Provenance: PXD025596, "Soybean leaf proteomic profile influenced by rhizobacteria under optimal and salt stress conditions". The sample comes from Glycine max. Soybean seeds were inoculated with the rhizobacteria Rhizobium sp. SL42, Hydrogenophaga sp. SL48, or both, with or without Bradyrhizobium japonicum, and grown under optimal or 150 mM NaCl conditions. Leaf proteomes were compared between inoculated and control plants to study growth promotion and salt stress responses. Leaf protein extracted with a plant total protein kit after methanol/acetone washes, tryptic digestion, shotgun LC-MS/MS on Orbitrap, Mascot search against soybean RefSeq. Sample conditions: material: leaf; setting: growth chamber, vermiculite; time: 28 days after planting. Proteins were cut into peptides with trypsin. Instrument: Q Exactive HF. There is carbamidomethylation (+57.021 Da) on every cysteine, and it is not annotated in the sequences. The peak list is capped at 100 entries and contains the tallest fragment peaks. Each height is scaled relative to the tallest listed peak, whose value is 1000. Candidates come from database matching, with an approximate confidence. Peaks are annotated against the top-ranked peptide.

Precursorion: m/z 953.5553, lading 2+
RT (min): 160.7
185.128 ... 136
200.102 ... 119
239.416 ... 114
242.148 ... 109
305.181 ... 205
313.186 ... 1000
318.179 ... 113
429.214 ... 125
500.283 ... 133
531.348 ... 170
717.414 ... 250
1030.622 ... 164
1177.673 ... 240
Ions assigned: 313.186 = b3 | 717.414 = y7 | 1177.673 = y11 | 305.181 = y3 | 531.348 = y5 | 1030.622 = y10 | 185.128 = b2 | 200.102 = int AQ | 318.179 = int LGF | 242.148 = int QL
ID: LAQLGFVFSLIGEIITGK
Posterior probability: 90%
Molecular formula: C91H148N20O24
Matched intensity: 87%
Backbone bonds with an ion: 7 of 17
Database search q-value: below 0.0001